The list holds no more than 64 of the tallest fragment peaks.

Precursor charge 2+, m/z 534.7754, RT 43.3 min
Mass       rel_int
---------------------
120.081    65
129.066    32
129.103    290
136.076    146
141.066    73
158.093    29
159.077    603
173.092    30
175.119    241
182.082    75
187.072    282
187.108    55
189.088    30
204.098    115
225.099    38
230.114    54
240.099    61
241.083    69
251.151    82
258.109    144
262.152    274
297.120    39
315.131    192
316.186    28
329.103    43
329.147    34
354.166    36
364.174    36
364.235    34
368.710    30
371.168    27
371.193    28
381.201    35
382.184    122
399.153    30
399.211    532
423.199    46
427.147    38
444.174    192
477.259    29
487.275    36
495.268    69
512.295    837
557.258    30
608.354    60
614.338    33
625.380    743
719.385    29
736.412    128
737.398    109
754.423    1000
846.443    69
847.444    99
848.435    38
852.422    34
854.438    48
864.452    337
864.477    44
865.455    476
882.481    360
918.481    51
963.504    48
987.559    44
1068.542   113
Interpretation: DAQEILHSR, 0.99
Mods: none; Theoretical neutral mass: 1067.5360 Da; Explained intensity: 77%; Bonds covered: 8 of 8; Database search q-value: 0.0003; Protein: Protein transport protein Sec23A (SEC23A, Q15436); Position in protein: 691-699; Protein's organism: Homo sapiens; Neutral mass: 1067.536 Da; Order taken from the database: none
Peak identities: 158.093 -> y1-17, 159.077 -> a2, 175.119 -> y1, 187.072 -> b2, 225.099 -> internal HS, 230.114 -> internal QE-28, 240.099 -> internal QE-18, 251.151 -> internal LH, 258.109 -> internal QE, 262.152 -> y2, 297.120 -> b3-18, 315.131 -> b3, 329.147 -> internal AQE, 364.235 -> internal ILH, 368.710 -> y6-18^2, 371.193 -> internal QEI, 381.201 -> y3-18, 382.184 -> y3-17, 399.211 -> y3, 427.147 -> b4-17, 444.174 -> b4, 477.259 -> y8^2, 495.268 -> y4-17, 512.295 -> y4, 557.258 -> b5, 608.354 -> y5-17, 625.380 -> y5, 736.412 -> y6-18, 737.398 -> y6-17, 754.423 -> y6, 864.477 -> y7-18, 865.455 -> y7-17, 882.481 -> y7, 1068.542 -> prec

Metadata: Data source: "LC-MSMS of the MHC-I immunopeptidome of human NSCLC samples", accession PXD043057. The specimen is from Homo sapiens. Conditions of this sample: material: lung tumor tissue; clinical group: non-small cell lung carcinoma; extract: MHC class I immunoprecipitation (W6/32), eluted peptides. Protease: none. The measurements were made on orbitrap.